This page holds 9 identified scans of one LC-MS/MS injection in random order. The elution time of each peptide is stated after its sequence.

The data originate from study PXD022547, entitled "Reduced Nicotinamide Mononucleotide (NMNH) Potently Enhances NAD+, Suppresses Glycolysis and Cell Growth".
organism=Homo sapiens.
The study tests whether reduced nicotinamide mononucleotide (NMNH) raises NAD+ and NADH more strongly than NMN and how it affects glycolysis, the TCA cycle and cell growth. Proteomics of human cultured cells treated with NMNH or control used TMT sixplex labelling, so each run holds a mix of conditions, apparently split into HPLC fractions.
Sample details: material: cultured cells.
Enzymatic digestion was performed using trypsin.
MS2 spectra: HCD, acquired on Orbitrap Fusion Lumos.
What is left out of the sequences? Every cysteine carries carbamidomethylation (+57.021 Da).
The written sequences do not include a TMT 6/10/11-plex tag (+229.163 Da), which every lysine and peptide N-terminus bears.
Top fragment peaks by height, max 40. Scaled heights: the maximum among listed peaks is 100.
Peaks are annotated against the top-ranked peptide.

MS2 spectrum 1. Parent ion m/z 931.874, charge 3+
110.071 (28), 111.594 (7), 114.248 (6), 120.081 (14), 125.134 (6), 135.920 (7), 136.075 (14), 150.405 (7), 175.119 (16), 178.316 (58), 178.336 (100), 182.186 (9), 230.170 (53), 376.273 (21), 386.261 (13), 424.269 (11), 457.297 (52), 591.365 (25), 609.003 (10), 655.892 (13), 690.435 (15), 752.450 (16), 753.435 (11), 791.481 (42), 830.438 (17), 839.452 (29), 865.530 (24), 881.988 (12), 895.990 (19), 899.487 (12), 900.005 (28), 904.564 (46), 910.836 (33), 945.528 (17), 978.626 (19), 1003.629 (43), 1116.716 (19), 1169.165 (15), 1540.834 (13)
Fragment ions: 376.273: y1; 591.365: y3; 690.435: y4; 791.481: y5; 904.564: y6; 1003.629: y7; 1116.716: y8; 1169.165: y20++; 386.261: b2; 457.297: b3; 752.450: b6; 865.530: b7; 978.626: b8; 1540.834: b14; 839.452: b15++; 895.990: b16++; 945.528: b17++; 899.487: y15-H2O++; 830.438: b15-H2O++; 110.071: H immonium; 230.170: whole tag
Candidate: GVAPPTLITDSTGTHLVLTVTNK
Posterior probability: 99%
Next best: n/a
RT (min): 78.9

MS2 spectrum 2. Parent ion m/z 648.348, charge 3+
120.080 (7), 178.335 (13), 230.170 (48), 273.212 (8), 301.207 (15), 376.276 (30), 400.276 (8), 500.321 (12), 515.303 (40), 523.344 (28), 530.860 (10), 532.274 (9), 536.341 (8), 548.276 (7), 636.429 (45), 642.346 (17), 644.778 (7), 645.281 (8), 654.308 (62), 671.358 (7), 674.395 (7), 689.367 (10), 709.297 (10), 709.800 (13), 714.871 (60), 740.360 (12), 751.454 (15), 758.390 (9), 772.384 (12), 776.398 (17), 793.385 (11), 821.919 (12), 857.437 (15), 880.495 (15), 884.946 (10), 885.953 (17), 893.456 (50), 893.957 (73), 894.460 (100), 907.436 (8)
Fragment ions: 376.276: y1; 523.344: y2; 636.429: y3; 751.454: y4; 880.495: y5; 671.358: y9++; 714.871: y10++; 772.384: y11++; 821.919: y12++; 301.207: b1; 400.276: b2; 515.303: b3; 689.367: b5; 776.398: b6; 907.436: b7; 532.274: b8++; 654.308: b10++; 758.390: b6-H2O; 273.212: a1; 642.346: precursor-H2O+++; 120.080: F immonium; 230.170: whole tag
Candidate: AVDSSSMREDLFK
Posterior probability: 99%
Next best: n/a
RT (min): 53.3

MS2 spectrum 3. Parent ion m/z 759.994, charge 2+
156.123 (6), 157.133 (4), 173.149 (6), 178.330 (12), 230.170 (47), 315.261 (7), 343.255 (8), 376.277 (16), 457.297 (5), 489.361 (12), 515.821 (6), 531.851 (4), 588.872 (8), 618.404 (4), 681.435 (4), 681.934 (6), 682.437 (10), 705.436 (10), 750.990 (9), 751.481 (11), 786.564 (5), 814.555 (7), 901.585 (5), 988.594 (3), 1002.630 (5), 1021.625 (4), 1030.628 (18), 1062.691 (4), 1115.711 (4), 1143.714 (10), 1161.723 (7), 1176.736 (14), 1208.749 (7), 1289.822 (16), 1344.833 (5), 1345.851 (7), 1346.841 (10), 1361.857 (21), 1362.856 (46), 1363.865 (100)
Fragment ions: 376.277: y1; 489.361: y2; 618.404: y3; 705.436: y4; 1062.691: y5; 531.851: y5++; 1176.736: y6; 588.872: y6++; 343.255: b1; 457.297: b2; 814.555: b3; 901.585: b4; 1030.628: b5; 515.821: b5++; 1143.714: b6; 315.261: a1; 786.564: a3; 1002.630: a5; 750.990: precursor-H2O++; 751.481: precursor-NH3++; 230.170: whole tag
Candidate: LNKSELK
Posterior probability: 99%
Next best: n/a
RT (min): 36.9

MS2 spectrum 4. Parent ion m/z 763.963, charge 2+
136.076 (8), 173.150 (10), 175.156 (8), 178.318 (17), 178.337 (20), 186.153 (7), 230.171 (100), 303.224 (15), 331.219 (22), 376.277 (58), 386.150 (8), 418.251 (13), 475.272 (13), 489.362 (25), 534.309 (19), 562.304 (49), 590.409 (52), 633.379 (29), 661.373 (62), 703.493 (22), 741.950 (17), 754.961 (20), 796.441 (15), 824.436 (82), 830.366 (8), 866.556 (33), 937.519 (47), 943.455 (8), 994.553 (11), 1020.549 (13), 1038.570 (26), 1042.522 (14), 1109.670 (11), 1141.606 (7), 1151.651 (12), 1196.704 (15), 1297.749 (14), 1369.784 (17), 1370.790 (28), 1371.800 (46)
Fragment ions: 376.277: y1; 489.362: y2; 590.409: y3; 703.493: y4; 866.556: y5; 1109.670: y8; 1196.704: y9; 331.219: b1; 418.251: b2; 475.272: b3; 562.304: b4; 661.373: b5; 824.436: b6; 937.519: b7; 1038.570: b8; 1151.651: b9; 1020.549: b8-H2O; 303.224: a1; 534.309: a4; 633.379: a5; 796.441: a6; 754.961: precursor-H2O++; 136.076: Y immonium; 230.171: whole tag
Candidate: TSGSVYITLK
Posterior probability: 99%
Next best: n/a
RT (min): 56.0

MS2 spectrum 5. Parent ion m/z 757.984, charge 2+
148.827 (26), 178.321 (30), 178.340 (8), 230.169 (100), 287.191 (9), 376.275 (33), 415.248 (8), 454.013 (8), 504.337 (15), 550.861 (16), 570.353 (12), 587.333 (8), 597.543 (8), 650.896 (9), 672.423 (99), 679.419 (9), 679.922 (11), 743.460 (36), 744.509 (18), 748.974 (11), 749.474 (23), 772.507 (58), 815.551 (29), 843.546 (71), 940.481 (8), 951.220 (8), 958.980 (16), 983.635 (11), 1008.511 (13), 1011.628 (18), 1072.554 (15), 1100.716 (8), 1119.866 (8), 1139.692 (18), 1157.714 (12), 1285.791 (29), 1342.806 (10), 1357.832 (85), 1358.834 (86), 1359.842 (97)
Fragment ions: 376.275: y1; 504.337: y2; 672.423: y4; 743.460: y5; 1100.716: y6; 550.861: y6++; 287.191: b1; 415.248: b2; 772.507: b3; 843.546: b4; 1011.628: b6; 1139.692: b7; 570.353: b7++; 744.509: a3; 815.551: a4; 983.635: a6; 748.974: precursor-H2O++; 749.474: precursor-NH3++; 230.169: whole tag
Candidate: GQKAPAQK
Posterior probability: 99%
Next best: n/a
RT (min): 22.8

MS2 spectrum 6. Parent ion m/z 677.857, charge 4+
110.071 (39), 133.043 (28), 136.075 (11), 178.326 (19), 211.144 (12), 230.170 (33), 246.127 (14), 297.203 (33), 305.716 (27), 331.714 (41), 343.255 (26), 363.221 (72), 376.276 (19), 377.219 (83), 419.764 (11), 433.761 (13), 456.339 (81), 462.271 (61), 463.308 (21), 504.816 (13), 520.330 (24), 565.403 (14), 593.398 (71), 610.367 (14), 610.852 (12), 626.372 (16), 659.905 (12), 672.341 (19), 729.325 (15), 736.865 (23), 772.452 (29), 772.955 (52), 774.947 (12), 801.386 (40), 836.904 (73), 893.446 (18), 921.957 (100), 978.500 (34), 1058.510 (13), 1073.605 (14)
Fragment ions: 672.341: y8++; 736.865: y9++; 801.386: y10++; 836.904: y11++; 893.446: y12++; 921.957: y13++; 978.500: y14++; 1058.510: y15++; 343.255: b1; 456.339: b2; 593.398: b3; 297.203: b3++; 377.219: b4++; 433.761: b5++; 462.271: b6++; 565.403: a3; 110.071: H immonium; 133.043: C(cam) immonium; 136.075: Y immonium; 230.170: whole tag
Candidate: ILHCLGLAEEIQKYCCSR
Posterior probability: 99%
Next best: n/a
RT (min): 67.6

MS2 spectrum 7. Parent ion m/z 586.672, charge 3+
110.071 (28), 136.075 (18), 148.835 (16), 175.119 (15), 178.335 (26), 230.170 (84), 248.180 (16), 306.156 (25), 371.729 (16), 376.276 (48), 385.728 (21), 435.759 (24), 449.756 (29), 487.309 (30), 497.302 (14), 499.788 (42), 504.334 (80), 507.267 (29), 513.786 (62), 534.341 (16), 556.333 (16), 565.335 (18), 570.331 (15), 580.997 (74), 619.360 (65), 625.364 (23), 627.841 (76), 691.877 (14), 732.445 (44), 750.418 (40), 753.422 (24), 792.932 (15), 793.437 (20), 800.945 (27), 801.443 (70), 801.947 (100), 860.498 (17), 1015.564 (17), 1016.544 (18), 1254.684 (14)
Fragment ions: 376.276: y1; 504.334: y2; 619.360: y3; 732.445: y4; 860.498: y5; 385.728: b4++; 449.756: b5++; 513.786: b6++; 570.331: b7++; 1254.684: b8; 627.841: b8++; 691.877: b9++; 487.309: y2-NH3; 497.302: b2-NH3; 625.364: b3-NH3; 753.422: b4-NH3; 580.997: precursor-NH3+++; 230.170: whole tag
Candidate: RQQQQQLDQK
Posterior probability: 99%
Next best: n/a
RT (min): 21.5

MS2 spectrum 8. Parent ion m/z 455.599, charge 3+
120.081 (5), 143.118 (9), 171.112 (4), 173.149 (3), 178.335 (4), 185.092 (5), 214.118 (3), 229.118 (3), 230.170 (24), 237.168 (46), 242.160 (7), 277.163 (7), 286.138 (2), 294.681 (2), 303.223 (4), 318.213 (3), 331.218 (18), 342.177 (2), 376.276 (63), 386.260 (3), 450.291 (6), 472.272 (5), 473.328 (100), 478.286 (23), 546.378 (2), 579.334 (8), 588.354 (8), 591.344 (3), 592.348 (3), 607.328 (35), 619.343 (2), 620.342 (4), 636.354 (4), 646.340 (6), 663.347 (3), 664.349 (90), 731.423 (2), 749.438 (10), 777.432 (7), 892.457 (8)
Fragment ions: 376.276: y1; 473.328: y2; 237.168: y2++; 588.354: y3; 294.681: y3++; 331.218: b1; 478.286: b2; 607.328: b3; 664.349: b4; 777.432: b5; 892.457: b6; 646.340: b4-H2O; 303.223: a1; 450.291: a2; 579.334: a3; 636.354: a4; 749.438: a5; 143.118: int. GI-CO; 171.112: int. GI; 229.118: int. ID; 286.138: int. GID; 120.081: F immonium; 230.170: whole tag
Candidate: TFEGIDPK
Posterior probability: 99%
Next best: n/a
RT (min): 50.1

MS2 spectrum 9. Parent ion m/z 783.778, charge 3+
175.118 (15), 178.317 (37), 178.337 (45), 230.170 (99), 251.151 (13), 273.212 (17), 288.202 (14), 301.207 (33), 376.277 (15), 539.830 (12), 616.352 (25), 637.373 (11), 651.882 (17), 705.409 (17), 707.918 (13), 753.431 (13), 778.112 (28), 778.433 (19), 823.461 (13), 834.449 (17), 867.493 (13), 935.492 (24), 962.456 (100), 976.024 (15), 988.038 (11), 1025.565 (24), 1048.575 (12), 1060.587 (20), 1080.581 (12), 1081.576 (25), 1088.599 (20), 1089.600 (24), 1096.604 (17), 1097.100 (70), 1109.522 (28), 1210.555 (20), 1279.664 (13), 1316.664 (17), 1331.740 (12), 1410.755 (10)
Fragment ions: 376.277: y1; 705.409: y4; 834.449: y5; 935.492: y6; 1048.575: y7; 867.493: y11++; 301.207: b1; 616.352: b4; 707.918: b9++; 823.461: y10-NH3++; 273.212: a1; 778.112: precursor-NH3+++; 230.170: whole tag
Candidate: AVSEAQEKLTESNQK
Posterior probability: 99%
Next best: n/a
RT (min): 43.8